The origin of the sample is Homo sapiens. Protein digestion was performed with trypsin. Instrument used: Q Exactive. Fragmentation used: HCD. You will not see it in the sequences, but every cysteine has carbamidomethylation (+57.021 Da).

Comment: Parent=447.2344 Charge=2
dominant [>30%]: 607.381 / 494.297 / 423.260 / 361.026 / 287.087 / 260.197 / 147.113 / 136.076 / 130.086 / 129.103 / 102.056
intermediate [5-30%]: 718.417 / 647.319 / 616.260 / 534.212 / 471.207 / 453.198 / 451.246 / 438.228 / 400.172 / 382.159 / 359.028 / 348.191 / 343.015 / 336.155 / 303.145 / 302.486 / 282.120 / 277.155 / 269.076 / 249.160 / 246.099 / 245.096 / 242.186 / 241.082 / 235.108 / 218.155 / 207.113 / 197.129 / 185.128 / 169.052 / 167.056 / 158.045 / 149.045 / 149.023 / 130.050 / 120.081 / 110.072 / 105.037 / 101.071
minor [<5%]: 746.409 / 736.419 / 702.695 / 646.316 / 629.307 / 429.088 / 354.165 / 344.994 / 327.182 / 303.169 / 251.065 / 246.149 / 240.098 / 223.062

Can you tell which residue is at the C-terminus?
Lysine (K)

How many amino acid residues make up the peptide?
A total of 7 residues.

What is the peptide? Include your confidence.
(fo)-EELAYLK
Reliability: highly likely, 85%
Other candidates: -

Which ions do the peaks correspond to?
imm E = 102.056; y4 = 494.297; y1 = 147.113; y2 = 260.197; imm Y = 136.076; y5 = 607.381; y1-H2O = 129.103; y3 = 423.260; y1-NH3 = 130.086; b2 = 287.087; int(AY) = 235.108; int(LAY) = 348.191; a1 = 130.050; b1 = 158.045; b2-H2O = 269.076; b3 = 400.172; b4-H2O = 453.198; int(AY-CO) = 207.113; b3-H2O = 382.159; y2-H2O = 242.186; int(YL-CO) = 249.160; b4 = 471.207; p-H2O^2+ = 438.228; int(LA) = 185.128; b5-H2O = 616.260; y6-H2O = 718.417; int(YL) = 277.155; y6 = 736.419

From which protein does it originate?
Keratin, type I cytoskeletal 14 (KRT14, P02533), residues 244 to 250 (other genes whose proteins hold it: 5).

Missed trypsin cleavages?
None present.

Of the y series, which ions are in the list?
y1, y2, y3, y4, y5 and y6.

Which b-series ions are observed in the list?
b1, b2, b3 and b4.